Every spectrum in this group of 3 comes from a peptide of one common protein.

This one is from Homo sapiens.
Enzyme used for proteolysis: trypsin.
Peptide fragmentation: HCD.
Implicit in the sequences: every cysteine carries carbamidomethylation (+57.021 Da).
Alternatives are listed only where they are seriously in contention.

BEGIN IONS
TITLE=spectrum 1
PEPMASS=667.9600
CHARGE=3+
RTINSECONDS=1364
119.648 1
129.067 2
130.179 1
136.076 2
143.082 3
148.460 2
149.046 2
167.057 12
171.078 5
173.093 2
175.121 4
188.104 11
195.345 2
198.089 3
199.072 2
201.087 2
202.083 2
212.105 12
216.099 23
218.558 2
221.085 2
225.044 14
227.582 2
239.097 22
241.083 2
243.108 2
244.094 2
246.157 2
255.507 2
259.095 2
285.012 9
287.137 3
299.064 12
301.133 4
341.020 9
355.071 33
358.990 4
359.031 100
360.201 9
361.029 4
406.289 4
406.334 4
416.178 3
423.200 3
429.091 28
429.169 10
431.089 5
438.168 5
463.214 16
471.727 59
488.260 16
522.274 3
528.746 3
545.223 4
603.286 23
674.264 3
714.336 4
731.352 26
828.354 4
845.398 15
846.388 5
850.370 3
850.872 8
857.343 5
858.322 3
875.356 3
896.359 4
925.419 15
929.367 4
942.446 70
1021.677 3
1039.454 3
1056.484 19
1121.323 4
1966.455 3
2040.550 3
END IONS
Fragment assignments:
* 175.121 = y1 +R
* 246.157 = y2 +A
* 360.201 = y3 +N
* 488.260 = y4 +Q
* 603.286 = y5 +D
* 731.352 = y6 +Q
* 845.398 = y7 +N
* 423.200 = y7++
* 942.446 = y8 +P
* 471.727 = y8++
* 1056.484 = y9 +N
* 528.746 = y9++
* 216.099 = b2 +NT
* 287.137 = b3 +A
* 416.178 = b4 +E
* 545.223 = b5 +E
* 674.264 = b6 +E
* 875.356 = b8 +NS
* 828.354 = y7-NH3
* 925.419 = y8-NH3
* 463.214 = y8-NH3++
* 1039.454 = y9-NH3
* 198.089 = b2-H2O
* 199.072 = b2-NH3
* 857.343 = b8-H2O
* 858.322 = b8-NH3
* 929.367 = b9-NH3
* 188.104 = a2
* 173.093 = internal TA
* 201.087 = internal AE
* 202.083 = internal NS
* 212.105 = internal NP
* 241.083 = internal EE-H2O
* 243.108 = internal NQ
* 244.094 = internal EN
* 259.095 = internal EE
First choice: NTAEEENSANPNQDQNAR
Assignment confidence: 99%

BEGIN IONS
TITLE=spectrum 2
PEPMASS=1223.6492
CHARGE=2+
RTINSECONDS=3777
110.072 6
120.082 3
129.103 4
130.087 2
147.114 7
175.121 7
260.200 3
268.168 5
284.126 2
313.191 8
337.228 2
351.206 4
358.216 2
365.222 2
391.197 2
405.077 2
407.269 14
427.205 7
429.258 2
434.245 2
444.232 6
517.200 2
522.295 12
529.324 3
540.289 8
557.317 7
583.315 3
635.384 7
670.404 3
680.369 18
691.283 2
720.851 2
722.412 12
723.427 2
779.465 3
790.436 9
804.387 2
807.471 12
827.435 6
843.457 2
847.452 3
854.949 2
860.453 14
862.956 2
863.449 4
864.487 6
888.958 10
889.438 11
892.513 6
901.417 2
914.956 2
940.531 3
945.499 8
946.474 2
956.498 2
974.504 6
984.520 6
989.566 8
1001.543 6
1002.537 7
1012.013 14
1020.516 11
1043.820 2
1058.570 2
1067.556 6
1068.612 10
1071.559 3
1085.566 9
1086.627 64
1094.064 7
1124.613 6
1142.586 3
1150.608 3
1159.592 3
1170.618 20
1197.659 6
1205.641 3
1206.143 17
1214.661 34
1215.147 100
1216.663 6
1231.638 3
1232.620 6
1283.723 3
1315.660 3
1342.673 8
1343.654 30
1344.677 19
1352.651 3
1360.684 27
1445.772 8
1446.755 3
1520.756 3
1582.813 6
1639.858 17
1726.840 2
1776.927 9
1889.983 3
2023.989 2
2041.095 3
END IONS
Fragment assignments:
* 147.114 = y1 +K
* 260.200 = y2 +L
* 407.269 = y3 +F
* 522.295 = y4 +D
* 635.384 = y5 +L
* 722.412 = y6 +S
* 892.513 = y8 +GL
* 989.566 = y9 +P
* 1086.627 = y10 +P
* 1445.772 = y13 +TEE
* 1582.813 = y14 +H
* 1639.858 = y15 +G
* 1776.927 = y16 +H
* 888.958 = y16++
* 1889.983 = y17 +L
* 945.499 = y17++
* 1067.556 = y19++ +ML
* 313.191 = b3 +QAL
* 444.232 = b4 +M
* 557.317 = b5 +L
* 670.404 = b6 +L
* 807.471 = b7 +H
* 864.487 = b8 +G
* 1001.543 = b9 +H
* 1231.638 = b11 +TE
* 1360.684 = b12 +E
* 862.956 = b16++
* 1020.516 = b19++ +SLD
* 1094.064 = b20++ +F
* 1150.608 = b21++ +L
* 129.103 = y1-H2O
* 130.087 = y1-NH3
* 1068.612 = y10-H2O
* 1197.659 = y11-H2O
* 1058.570 = y19-H2O++
* 427.205 = b4-NH3
* 540.289 = b5-NH3
* 790.436 = b7-NH3
* 847.452 = b8-NH3
* 984.520 = b9-NH3
* 1085.566 = b10-NH3
* 1342.673 = b12-H2O
* 1343.654 = b12-NH3
* 720.851 = b13-NH3++
* 1012.013 = b19-NH3++
* 529.324 = a5
* 779.465 = a7
* 1214.661 = precursor-H2O++
* 1215.147 = precursor-NH3++
* 268.168 = internal PGL
* 365.222 = internal PPGL
* 429.258 = internal ALML
* 583.315 = internal PGLSLD
* 110.072 = Imm-H
* 120.082 = Imm-F
First choice: QALMLLHGHTEEPPGLSLDFLK
Assignment confidence: 99%

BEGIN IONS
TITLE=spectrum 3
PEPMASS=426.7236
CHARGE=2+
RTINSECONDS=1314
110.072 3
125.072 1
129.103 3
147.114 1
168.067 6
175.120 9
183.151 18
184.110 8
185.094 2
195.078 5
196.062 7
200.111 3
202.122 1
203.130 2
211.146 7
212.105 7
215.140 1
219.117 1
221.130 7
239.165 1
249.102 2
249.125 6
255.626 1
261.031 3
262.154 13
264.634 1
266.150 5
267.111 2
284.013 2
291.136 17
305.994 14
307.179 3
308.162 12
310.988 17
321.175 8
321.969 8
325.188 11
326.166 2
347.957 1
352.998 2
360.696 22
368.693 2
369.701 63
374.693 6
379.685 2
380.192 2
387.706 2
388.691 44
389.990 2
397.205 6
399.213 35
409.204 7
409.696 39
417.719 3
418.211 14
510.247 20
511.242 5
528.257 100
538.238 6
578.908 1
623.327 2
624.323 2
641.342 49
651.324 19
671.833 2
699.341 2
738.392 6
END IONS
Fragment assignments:
* 175.120 = y1 +R
* 262.154 = y2 +S
* 399.213 = y3 +H
* 528.257 = y4 +E
* 264.634 = y4++
* 641.342 = y5 +I
* 321.175 = y5++
* 738.392 = y6 +P
* 369.701 = y6++
* 212.105 = b2 +NP
* 325.188 = b3 +I
* 510.247 = y4-H2O
* 255.626 = y4-H2O++
* 623.327 = y5-H2O
* 360.696 = y6-H2O++
* 195.078 = b2-NH3
* 307.179 = b3-H2O
* 308.162 = b3-NH3
* 184.110 = a2
* 417.719 = precursor-H2O++
* 418.211 = precursor-NH3++
* 183.151 = internal PI-CO
* 211.146 = internal PI
* 249.102 = internal EH-H2O
* 267.111 = internal EH
* 110.072 = Imm-H
First choice: NPIEHSR
Assignment confidence: 99%

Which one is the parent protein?
5-hydroxytryptamine receptor 2C (HTR2C, P28335).

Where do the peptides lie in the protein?
NPIEHSR (158-164), QALMLLHGHTEEPPGLSLDFLK (244-265), NTAEEENSANPNQDQNAR (270-287).

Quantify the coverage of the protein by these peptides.
47 of 458 residues, which is 10%.